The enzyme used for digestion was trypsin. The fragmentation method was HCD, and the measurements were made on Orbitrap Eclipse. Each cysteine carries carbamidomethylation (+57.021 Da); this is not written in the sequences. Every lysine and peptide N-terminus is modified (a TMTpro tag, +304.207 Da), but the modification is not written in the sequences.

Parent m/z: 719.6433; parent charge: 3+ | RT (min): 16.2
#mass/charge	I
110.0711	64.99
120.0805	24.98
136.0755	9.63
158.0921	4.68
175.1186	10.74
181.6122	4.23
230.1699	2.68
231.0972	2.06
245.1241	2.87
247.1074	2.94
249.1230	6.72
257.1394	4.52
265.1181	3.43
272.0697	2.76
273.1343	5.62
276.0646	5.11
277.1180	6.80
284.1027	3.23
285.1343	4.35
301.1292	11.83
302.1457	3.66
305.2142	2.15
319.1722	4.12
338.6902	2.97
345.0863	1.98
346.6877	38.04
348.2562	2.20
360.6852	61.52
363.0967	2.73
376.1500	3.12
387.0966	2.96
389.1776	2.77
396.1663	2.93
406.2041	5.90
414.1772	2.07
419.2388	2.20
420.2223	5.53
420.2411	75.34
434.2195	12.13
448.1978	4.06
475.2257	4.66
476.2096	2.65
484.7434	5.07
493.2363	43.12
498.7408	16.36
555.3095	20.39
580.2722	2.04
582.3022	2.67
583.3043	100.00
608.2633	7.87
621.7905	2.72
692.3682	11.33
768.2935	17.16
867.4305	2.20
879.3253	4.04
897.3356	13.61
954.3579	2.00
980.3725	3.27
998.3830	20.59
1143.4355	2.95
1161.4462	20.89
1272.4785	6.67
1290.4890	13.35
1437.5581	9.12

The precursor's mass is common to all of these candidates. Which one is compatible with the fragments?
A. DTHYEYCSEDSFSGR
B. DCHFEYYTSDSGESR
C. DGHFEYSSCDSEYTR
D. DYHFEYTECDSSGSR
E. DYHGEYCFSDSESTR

Option D: DYHFEYTECDSSGSR. Totals of matched b and y ions: 3 for A, 3 for B, 2 for C, 18 for D and 5 for E.

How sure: 99%
Peak annotations:
b2	583.3043
b1	420.2411
immonium H	110.0711
b3 2+	360.6852
y5	493.2363
immonium F	120.0805
y10	1161.4462
y9	998.3830
a2	555.3095
y7	768.2935
b5 2+	498.7408
y8	897.3356
y11	1290.4890
b4 2+	434.2195
int(YH)	301.1292
a3	692.3682
y1	175.1186
immonium Y	136.0755
y12	1437.5581
y6	608.2633
int(FE)	277.1180
int(FE-CO)	249.1230
y11-H2O	1272.4785
y4	406.2041
int(YH-CO)	273.1343
int(CD)	276.0646
y1-NH3	158.0921
y5-H2O	475.2257
int(HF-CO)	257.1394
int(HF)	285.1343
y3	319.1722
int(YHF)	448.1978
y8-H2O	879.3253
y3-NH3	302.1457
int(YT)	265.1181
y9-H2O	980.3725
y10-H2O	1143.4355
int(YT-H2O)	247.1074
int(HFE-H2O)	396.1663
y2-NH3	245.1241
y4-NH3	389.1776
int(CDS)	363.0967
b7-H2O 2+	621.7905
y5-NH3	476.2096
b4	867.4305
intact tag	305.2142
int(HFE)	414.1772
int(TE)	231.0972
b6 2+	580.2722
int(CDS-H2O)	345.0863